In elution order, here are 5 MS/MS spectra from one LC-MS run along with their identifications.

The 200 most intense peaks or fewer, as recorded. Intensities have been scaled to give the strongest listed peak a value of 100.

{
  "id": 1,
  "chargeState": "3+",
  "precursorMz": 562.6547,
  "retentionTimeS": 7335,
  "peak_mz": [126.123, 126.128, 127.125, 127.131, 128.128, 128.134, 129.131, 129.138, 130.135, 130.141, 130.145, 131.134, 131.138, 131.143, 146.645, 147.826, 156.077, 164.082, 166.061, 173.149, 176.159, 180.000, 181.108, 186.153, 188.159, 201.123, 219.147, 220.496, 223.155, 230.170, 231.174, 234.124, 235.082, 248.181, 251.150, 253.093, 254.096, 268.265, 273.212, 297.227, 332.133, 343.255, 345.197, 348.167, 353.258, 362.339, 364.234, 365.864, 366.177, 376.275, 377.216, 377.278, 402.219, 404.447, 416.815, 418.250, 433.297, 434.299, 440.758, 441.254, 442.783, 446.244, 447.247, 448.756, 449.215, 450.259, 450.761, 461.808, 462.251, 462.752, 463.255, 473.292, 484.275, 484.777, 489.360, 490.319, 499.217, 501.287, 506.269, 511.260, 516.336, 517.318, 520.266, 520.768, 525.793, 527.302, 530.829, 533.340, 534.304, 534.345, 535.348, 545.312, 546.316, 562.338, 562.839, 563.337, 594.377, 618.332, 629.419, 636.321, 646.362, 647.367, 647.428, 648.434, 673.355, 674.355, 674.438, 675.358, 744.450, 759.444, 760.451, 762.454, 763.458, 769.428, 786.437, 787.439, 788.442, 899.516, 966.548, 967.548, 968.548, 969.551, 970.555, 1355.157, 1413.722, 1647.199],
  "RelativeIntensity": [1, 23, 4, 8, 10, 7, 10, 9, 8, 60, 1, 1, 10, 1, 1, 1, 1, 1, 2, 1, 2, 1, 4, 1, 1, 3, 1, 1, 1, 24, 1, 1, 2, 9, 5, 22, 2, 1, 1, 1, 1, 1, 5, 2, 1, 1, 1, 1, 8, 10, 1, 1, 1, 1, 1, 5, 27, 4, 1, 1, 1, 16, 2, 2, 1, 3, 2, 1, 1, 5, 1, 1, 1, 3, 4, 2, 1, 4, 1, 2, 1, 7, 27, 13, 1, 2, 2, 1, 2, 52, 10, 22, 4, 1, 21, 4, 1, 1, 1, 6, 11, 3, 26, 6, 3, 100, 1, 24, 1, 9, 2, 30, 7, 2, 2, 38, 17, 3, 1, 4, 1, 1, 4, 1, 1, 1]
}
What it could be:
1. (+229.16)-DTVQ(+0.98)IHDITGK(+229.16) (0.99)
Formula: C68[13C]8H126N16[15N]2O24
Source protein: Fibrinogen gamma chain (FGG, P02679)
Organism: Homo sapiens
Explained peaks: y1 = 376.275; y2 = 433.297; y3 = 534.345; y4 = 647.428; y5 = 762.454; y6 = 899.516; y6++ = 450.259; b1 = 345.197; b2 = 446.244; b3 = 545.312; b4 = 674.355; b5 = 787.439; b6++ = 462.752; b7++ = 520.266; y3-H2O = 516.336; y4-H2O = 629.419; y5-H2O = 744.450; y6-H2O++ = 441.254; b3-H2O = 527.302; b5-H2O = 769.428; b7-H2O++ = 511.260; b9-H2O++ = 618.332; a2 = 418.250; a3 = 517.318; a4 = 646.362; a5 = 759.444; internal TV = 201.123; internal IH-CO = 223.155; internal IH = 251.150; internal HD = 253.093; internal IHD = 366.177; cleaved tag = 230.170; reporter ion = 126.123; reporter ion = 126.128; reporter ion = 127.125; reporter ion = 127.131; reporter ion = 128.128; reporter ion = 128.134; reporter ion = 129.131; reporter ion = 129.138; reporter ion = 130.135; reporter ion = 130.141; reporter ion = 130.145; reporter ion = 131.134; reporter ion = 131.138; reporter ion = 131.143; cleaved tag 13C = 231.174; internal HD 13C = 254.096; y1 13C = 377.278; y2 13C = 434.299; b2 13C = 447.247; y6++ 13C = 450.761; b6++ 13C = 463.255; b7++ 13C = 520.768; y3 13C = 535.348; b3 13C = 546.316; a4 13C = 647.367; y4 13C = 648.434; b4 13C = 675.358; a5 13C = 760.451; y5 13C = 763.458; b5 13C = 788.442

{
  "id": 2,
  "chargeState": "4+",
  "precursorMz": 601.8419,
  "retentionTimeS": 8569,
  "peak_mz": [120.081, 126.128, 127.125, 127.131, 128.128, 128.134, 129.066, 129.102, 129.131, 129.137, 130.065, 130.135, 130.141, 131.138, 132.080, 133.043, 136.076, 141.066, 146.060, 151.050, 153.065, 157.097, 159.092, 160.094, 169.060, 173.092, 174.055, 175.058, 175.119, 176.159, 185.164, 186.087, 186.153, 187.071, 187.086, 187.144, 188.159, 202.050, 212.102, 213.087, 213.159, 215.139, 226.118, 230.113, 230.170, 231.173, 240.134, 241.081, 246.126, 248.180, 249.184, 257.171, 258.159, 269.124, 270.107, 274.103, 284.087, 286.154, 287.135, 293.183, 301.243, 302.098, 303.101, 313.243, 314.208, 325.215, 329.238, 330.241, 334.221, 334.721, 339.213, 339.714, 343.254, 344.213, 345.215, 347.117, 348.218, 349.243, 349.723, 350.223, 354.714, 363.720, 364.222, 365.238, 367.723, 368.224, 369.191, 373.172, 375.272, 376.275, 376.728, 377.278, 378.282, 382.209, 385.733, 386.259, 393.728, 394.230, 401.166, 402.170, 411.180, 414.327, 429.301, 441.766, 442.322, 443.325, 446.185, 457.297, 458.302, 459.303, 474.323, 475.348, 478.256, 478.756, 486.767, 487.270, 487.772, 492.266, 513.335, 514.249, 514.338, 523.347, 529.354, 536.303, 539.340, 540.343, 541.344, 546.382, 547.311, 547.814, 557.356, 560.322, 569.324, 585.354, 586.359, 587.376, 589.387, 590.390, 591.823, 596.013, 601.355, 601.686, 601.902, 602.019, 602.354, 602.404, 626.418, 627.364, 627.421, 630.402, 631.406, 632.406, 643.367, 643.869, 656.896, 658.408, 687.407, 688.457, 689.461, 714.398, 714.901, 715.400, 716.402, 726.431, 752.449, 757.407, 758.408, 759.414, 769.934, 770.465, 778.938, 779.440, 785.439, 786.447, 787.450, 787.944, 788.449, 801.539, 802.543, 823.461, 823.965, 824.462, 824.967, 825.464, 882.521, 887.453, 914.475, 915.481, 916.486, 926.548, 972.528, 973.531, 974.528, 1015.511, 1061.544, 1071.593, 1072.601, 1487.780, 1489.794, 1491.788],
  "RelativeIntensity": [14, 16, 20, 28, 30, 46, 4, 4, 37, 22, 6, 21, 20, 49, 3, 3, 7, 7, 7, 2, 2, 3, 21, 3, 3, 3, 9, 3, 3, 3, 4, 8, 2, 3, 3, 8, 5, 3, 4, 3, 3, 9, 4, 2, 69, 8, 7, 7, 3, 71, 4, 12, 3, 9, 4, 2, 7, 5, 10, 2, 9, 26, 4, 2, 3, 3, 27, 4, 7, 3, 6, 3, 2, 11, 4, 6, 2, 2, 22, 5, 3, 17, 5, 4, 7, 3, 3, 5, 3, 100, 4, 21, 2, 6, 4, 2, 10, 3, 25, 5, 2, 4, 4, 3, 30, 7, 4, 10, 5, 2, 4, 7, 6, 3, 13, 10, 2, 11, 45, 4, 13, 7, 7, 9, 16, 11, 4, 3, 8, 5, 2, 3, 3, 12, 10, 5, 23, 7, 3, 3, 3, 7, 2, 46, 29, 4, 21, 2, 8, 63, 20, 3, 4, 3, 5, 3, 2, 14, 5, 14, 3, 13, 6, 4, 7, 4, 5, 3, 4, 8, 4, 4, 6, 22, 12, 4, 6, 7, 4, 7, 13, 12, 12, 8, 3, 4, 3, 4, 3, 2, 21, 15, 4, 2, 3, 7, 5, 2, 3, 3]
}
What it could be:
1. (+229.16)-VLSM(+15.99)TGVGQTLVWC(+57.02)LHK(+229.16) as its M+1 isotope (0.90)
Formula: C102[13C]8H181N25[15N]2O28S2
Source protein: GTP cyclohydrolase 1 feedback regulatory protein (GCHFR, P30047)
Organism: Homo sapiens
Explained peaks: y1 = 376.275; y2 = 513.335; y2++ = 257.171; y3 = 626.418; y4 = 786.447; y4++ = 393.728; y5 = 972.528; y5++ = 486.767; y6 = 1071.593; y6++ = 536.303; y8++ = 643.367; y11++ = 785.439; b1 = 329.238; b2 = 442.322; b3 = 529.354; y5-NH3++ = 478.256; b6-CH4SO = 770.465; b8-CH4SO = 926.548; a1 = 301.243; a2 = 414.327; internal GQT-H2O = 269.124; internal GQT = 287.135; internal TLV = 314.208; internal C(+57.02)LH = 411.180; internal VWC(+57.02) = 446.185; C(cam) immonium = 133.043; W immonium = 159.092; cleaved tag = 230.170; reporter ion = 126.128; reporter ion = 127.125; reporter ion = 127.131; reporter ion = 128.128; reporter ion = 128.134; reporter ion = 129.131; reporter ion = 129.137; reporter ion = 130.135; reporter ion = 130.141; reporter ion = 131.138; W immonium 13C = 160.094; cleaved tag 13C = 231.173; b1 13C = 330.241; y1 13C = 377.278; y1 13C2 = 378.282; y4++ 13C = 394.230; b2 13C = 443.325; y5-NH3++ 13C = 478.756; y5++ 13C = 487.270; y5++ 13C2 = 487.772; y2 13C = 514.338; y3 13C = 627.421; y8++ 13C = 643.869; y4 13C = 787.450; y4 13C2 = 788.449; y5 13C = 973.531; y5 13C2 = 974.528; y6 13C = 1072.601

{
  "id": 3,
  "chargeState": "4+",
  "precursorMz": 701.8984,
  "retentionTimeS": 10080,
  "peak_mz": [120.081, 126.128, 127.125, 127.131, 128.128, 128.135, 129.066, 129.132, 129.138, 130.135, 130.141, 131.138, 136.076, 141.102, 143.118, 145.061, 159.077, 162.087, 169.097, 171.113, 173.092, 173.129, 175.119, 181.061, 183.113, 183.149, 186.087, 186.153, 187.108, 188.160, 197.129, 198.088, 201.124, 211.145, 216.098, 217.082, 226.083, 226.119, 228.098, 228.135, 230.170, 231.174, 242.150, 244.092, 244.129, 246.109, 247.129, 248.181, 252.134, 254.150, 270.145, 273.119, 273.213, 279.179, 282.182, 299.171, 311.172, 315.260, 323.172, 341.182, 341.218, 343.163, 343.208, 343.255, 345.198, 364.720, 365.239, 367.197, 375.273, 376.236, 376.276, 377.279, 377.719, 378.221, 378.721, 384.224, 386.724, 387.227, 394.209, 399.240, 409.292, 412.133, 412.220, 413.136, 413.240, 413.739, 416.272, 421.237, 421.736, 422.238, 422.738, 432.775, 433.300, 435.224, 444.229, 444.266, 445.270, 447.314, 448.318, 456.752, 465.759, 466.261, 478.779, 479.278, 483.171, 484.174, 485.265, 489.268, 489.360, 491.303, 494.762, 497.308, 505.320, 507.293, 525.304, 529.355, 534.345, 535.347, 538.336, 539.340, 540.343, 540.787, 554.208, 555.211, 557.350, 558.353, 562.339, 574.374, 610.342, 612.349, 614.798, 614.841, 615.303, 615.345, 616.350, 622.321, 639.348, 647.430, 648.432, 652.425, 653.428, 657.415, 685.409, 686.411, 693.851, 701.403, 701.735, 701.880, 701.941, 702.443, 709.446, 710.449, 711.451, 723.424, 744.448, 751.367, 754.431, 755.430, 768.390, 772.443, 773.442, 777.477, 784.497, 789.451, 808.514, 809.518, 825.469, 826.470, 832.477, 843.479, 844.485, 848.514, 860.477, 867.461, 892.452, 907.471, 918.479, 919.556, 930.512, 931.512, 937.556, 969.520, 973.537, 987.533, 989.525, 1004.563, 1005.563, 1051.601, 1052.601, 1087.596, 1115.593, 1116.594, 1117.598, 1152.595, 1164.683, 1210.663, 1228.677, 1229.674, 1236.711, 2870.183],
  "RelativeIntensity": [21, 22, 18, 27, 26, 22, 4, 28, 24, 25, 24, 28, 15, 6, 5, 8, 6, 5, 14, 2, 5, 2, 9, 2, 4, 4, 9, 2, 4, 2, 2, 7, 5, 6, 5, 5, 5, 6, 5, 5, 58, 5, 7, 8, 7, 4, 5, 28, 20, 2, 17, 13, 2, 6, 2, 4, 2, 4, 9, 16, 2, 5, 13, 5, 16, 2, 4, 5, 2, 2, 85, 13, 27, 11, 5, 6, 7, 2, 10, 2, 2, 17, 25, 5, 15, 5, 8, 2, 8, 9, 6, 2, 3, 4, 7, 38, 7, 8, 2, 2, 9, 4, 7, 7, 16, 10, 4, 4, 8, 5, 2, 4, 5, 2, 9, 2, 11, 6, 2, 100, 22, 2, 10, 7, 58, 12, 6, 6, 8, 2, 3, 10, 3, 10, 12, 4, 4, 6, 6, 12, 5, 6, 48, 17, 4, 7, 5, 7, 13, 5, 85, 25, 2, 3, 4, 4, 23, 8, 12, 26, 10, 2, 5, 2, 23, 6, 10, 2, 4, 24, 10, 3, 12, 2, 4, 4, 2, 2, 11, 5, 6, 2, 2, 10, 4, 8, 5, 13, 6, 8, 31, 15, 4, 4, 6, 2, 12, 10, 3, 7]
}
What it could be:
1. (+229.16)-DVLQSASGQLPATAALNEVGIYK(+229.16) as its M+1 isotope (0.99)
Formula: C119[13C]8H209N29[15N]2O39
Source protein: RAD50-interacting protein 1 (RINT1, Q6NUQ1)
Organism: Homo sapiens
Explained peaks: y1 = 376.276; y2 = 539.340; y3 = 652.425; y4 = 709.446; y5 = 808.514; y6 = 937.556; y7 = 1051.601; y8 = 1164.683; b1 = 345.198; b2 = 444.266; b3 = 557.350; b4 = 685.409; b5 = 772.443; b6 = 843.479; b7 = 930.512; b8 = 987.533; b9 = 1115.593; b10 = 1228.677; b5-H2O = 754.431; b6-H2O = 825.469; b8-H2O = 969.520; b10-H2O = 1210.663; a2 = 416.272; a3 = 529.355; a4 = 657.415; a5 = 744.448; a9 = 1087.596; internal PA-CO = 141.102; internal GI-CO = 143.118; internal SG = 145.061; internal SA = 159.077; internal PA = 169.097; internal GI = 171.113; internal AT = 173.092; internal LP-CO = 183.149; internal GQ = 186.087; internal QS-H2O = 198.088; internal LP = 211.145; internal QS = 216.098; internal NE-H2O = 226.083; internal ATA-H2O = 226.119; internal SAS-H2O = 228.098; internal LN = 228.135; internal LQ = 242.150; internal NE = 244.092; internal ATA = 244.129; internal SAS = 246.109; internal PAT-H2O = 252.134; internal PAT = 270.145; internal SGQ = 273.119; internal LPA = 282.182; internal GQL = 299.171; internal PATA = 341.182; internal VLQ = 341.218; internal NEV = 343.163; internal PATAA = 412.220; internal PATAAL = 525.304; Y immonium = 136.076; cleaved tag = 230.170; reporter ion = 126.128; reporter ion = 127.125; reporter ion = 127.131; reporter ion = 128.128; reporter ion = 128.135; reporter ion = 129.132; reporter ion = 129.138; reporter ion = 130.135; reporter ion = 130.141; reporter ion = 131.138; cleaved tag 13C = 231.174; y1 13C = 377.279; b2 13C = 445.270; y2 13C = 540.343; b3 13C = 558.353; y3 13C = 653.428; b4 13C = 686.411; y4 13C = 710.449; y4 13C2 = 711.451; b5-H2O 13C = 755.430; b5 13C = 773.442; y5 13C = 809.518; b6-H2O 13C = 826.470; b6 13C = 844.485; b7 13C = 931.512; y7 13C = 1052.601; b9 13C = 1116.594; b9 13C2 = 1117.598; b10 13C = 1229.674

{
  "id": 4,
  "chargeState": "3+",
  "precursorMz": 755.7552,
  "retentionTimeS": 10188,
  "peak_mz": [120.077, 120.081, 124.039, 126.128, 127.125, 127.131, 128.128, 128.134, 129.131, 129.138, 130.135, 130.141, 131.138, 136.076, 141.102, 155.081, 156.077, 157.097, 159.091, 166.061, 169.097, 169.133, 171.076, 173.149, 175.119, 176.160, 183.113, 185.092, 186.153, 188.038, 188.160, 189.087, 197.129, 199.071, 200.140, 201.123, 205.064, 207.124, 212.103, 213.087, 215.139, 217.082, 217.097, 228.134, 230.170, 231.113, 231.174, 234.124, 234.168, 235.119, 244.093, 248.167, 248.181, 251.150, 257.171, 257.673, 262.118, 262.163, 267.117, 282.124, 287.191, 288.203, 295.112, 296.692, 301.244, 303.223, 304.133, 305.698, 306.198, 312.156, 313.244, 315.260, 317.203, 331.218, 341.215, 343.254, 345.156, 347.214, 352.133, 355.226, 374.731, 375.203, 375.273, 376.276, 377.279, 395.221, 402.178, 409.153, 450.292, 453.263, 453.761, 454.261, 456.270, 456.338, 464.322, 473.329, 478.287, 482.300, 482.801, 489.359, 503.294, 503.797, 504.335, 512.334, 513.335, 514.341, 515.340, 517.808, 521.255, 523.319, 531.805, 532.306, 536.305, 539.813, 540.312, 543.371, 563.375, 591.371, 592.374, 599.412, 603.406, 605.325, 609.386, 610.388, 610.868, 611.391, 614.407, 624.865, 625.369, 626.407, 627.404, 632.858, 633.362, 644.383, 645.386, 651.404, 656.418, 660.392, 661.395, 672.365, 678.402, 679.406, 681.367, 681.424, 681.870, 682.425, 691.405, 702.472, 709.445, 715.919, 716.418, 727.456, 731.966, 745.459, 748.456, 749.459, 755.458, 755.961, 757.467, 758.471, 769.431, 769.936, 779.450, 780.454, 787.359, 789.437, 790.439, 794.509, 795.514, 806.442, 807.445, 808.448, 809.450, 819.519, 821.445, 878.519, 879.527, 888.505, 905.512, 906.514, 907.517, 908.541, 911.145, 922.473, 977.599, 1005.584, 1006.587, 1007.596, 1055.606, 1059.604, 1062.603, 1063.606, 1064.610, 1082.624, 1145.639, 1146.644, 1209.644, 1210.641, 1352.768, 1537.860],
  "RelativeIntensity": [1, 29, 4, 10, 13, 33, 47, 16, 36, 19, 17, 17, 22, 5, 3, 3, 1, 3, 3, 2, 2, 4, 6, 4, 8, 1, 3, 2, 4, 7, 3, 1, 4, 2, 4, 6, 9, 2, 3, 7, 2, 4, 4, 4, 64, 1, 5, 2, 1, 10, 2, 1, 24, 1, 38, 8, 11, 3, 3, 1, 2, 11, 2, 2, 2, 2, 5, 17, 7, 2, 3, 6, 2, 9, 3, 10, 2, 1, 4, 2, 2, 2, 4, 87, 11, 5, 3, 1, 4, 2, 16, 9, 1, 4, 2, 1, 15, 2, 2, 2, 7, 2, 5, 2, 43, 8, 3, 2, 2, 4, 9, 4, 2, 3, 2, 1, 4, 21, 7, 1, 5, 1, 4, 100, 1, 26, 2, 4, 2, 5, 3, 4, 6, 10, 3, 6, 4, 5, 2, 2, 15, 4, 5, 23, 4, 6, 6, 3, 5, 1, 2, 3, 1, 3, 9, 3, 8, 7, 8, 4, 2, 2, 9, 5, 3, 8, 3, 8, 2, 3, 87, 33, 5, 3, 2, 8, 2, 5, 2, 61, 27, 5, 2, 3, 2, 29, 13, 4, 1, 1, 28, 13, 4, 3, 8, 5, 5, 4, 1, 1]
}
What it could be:
1. (+229.16)-TFLSEVVGM(+15.99)FNIAPHK(+229.16) as its M+1 isotope (0.99)
Formula: C99[13C]8H168N22[15N]2O27S
Source protein: Collagen alpha-6(VI) chain (COL6A6, A6NMZ7)
Organism: Homo sapiens
Explained peaks: y1 = 376.276; y2 = 513.335; y2++ = 257.171; y3 = 610.388; y3++ = 305.698; y4 = 681.424; y4++ = 341.215; y5 = 794.509; b1 = 331.218; b2 = 478.287; b3 = 591.371; b4 = 678.402; b5 = 807.445; b6 = 906.514; b7 = 1005.584; b8 = 1062.603; b9 = 1209.644; y3-H2O = 592.374; b4-H2O = 660.392; b5-H2O = 789.437; b6-H2O = 888.505; b9-CH4SO = 1145.639; a1 = 303.223; a2 = 450.292; a3 = 563.375; a5 = 779.450; a6 = 878.519; internal AP-CO = 141.102; internal VG = 157.097; internal AP = 169.097; internal LS-H2O = 183.113; internal SE-CO = 189.087; internal SE-H2O = 199.071; internal NI-CO = 200.140; internal LS = 201.123; internal GM(+15.99) = 205.064; internal PH-CO = 207.124; internal SE = 217.082; internal NI = 228.134; internal FN-CO = 234.124; internal PH = 235.119; internal FN = 262.118; internal M(+15.99)F-CO = 267.117; internal M(+15.99)F = 295.112; internal VGM(+15.99) = 304.133; internal GM(+15.99)F = 352.133; internal FNI = 375.203; internal M(+15.99)FN = 409.153; F immonium = 120.081; cleaved tag = 230.170; reporter ion = 126.128; reporter ion = 127.125; reporter ion = 127.131; reporter ion = 128.128; reporter ion = 128.134; reporter ion = 129.131; reporter ion = 129.138; reporter ion = 130.135; reporter ion = 130.141; reporter ion = 131.138; cleaved tag 13C = 231.174; y2++ 13C = 257.673; y3++ 13C = 306.198; y1 13C = 377.279; y2 13C = 514.341; y2 13C2 = 515.340; y3 13C = 611.391; b4-H2O 13C = 661.395; b4 13C = 679.406; y4 13C = 682.425; a5 13C = 780.454; b5-H2O 13C = 790.439; y5 13C = 795.514; b5 13C = 808.448; b5 13C2 = 809.450; a6 13C = 879.527; b6 13C = 907.517; b7 13C = 1006.587; b7 13C2 = 1007.596; b8 13C = 1063.606; b8 13C2 = 1064.610; b9-CH4SO 13C = 1146.644; b9 13C = 1210.641

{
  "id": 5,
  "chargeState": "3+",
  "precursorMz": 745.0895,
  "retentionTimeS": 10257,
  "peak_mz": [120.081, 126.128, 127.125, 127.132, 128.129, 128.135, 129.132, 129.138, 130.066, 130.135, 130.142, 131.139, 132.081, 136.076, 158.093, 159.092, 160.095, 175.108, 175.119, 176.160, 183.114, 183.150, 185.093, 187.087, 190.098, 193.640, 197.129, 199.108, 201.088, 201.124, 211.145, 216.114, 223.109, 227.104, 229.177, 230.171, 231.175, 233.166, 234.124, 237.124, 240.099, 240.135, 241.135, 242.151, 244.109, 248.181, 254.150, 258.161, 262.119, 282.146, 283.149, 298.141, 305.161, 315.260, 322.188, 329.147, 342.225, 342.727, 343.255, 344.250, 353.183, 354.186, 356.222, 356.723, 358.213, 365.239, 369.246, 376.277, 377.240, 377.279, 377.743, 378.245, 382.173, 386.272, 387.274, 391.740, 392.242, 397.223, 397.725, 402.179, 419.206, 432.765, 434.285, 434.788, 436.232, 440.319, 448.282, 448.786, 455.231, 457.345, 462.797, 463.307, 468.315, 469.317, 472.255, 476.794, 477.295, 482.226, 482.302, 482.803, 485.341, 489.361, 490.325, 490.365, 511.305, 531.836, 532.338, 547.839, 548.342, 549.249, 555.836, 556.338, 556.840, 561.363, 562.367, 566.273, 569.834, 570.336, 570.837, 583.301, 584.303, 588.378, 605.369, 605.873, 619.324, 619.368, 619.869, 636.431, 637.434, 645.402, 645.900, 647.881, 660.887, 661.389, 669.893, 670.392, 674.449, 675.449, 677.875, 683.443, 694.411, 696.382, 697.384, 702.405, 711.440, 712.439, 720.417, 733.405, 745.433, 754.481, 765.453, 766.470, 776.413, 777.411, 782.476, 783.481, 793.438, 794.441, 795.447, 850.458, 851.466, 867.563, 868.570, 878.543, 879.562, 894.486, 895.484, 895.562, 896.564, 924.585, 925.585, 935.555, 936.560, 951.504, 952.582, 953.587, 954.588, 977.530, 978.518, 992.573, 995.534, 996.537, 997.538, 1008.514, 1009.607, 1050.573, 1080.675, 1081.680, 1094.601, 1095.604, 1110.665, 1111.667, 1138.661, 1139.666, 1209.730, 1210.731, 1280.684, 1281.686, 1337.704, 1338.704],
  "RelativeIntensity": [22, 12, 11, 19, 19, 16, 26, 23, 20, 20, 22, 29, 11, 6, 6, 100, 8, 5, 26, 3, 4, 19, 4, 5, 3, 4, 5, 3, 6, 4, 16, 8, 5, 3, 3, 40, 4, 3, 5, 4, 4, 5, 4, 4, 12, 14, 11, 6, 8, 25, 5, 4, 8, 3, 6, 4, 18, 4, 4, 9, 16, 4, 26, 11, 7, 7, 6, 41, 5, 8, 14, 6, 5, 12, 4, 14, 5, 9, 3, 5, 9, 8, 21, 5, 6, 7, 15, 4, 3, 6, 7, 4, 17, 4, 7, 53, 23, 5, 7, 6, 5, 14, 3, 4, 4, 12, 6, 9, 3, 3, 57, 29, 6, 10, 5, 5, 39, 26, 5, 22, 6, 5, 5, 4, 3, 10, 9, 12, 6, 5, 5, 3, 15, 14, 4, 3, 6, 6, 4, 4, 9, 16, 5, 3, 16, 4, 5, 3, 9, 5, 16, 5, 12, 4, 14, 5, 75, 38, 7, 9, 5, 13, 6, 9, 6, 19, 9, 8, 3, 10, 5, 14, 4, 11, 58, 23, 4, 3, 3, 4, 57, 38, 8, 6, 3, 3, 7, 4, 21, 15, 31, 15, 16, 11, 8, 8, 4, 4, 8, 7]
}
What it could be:
1. (+229.16)-RVPEALGWVTTPLFNFR as its M+1 isotope (0.99)
Formula: C103[13C]4H163N26[15N]O25
Source protein: Phosphatidylinositol 4-phosphate 3-kinase C2 domain-containing subunit beta (PIK3C2B, O00750)
Organism: Homo sapiens
Explained peaks: y1 = 175.119; y2 = 322.188; y3 = 436.232; y4 = 583.301; y5 = 696.382; y6 = 793.438; y6++ = 397.223; y7 = 894.486; y8 = 995.534; y9 = 1094.601; y10 = 1280.684; y11 = 1337.704; b1 = 386.272; b1++ = 193.640; b2 = 485.341; b4 = 711.440; b4++ = 356.222; b5 = 782.476; b5++ = 391.740; b6 = 895.562; b6++ = 448.282; b7 = 952.582; b7++ = 476.794; b8 = 1138.661; b8++ = 569.834; b9++ = 619.368; b10++ = 669.893; b11++ = 720.417; y1-NH3 = 158.093; y2-NH3 = 305.161; y3-NH3 = 419.206; y4-NH3 = 566.273; y6-NH3 = 776.413; y8-H2O = 977.530; b2-NH3 = 468.315; b4-NH3 = 694.411; b5-NH3 = 765.453; b7-NH3 = 935.555; b10-H2O++ = 660.887; a2 = 457.345; a4 = 683.443; a5 = 754.481; a6 = 867.563; a7 = 924.585; a8 = 1110.665; internal VT-H2O = 183.114; internal PL-CO = 183.150; internal VP = 197.129; internal TP = 199.108; internal EA = 201.088; internal VT = 201.124; internal PL = 211.145; internal GW-CO = 216.114; internal PE = 227.104; internal FN-CO = 234.124; internal ALG = 242.151; internal GW = 244.109; internal FN = 262.119; internal PEA = 298.141; internal PLF = 358.213; internal PLFN = 472.255; internal PLFNF = 619.324; F immonium = 120.081; W immonium = 159.092; cleaved tag = 230.171; reporter ion = 126.128; reporter ion = 127.125; reporter ion = 127.132; reporter ion = 128.129; reporter ion = 128.135; reporter ion = 129.132; reporter ion = 129.138; reporter ion = 130.135; reporter ion = 130.142; reporter ion = 131.139; W immonium 13C = 160.095; cleaved tag 13C = 231.175; b4++ 13C = 356.723; b1 13C = 387.274; b5++ 13C = 392.242; y6++ 13C = 397.725; b6++ 13C = 448.786; b2-NH3 13C = 469.317; b7++ 13C = 477.295; b8++ 13C = 570.336; b8++ 13C2 = 570.837; y4 13C = 584.303; b9++ 13C = 619.869; b10-H2O++ 13C = 661.389; b10++ 13C = 670.392; y5 13C = 697.384; b4 13C = 712.439; y6-NH3 13C = 777.411; b5 13C = 783.481; y6 13C = 794.441; y6 13C2 = 795.447; a6 13C = 868.570; y7 13C = 895.484; b6 13C = 896.564; a7 13C = 925.585; b7-NH3 13C = 936.560; b7 13C = 953.587; b7 13C2 = 954.588; y8 13C = 996.537; y8 13C2 = 997.538; y9 13C = 1095.604; a8 13C = 1111.667; b8 13C = 1139.666; y10 13C = 1281.686; y11 13C = 1338.704

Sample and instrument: The sample was taken from Homo sapiens. The sample: material: lung tissue; clinical group: never-smoker lung adenocarcinoma without EGFR or ALK alteration; extract: tryptic peptides, high-pH reversed-phase fraction, global proteome; fraction: 4. The proteins had been digested by trypsin. Run on Q Exactive, fragmented with HCD.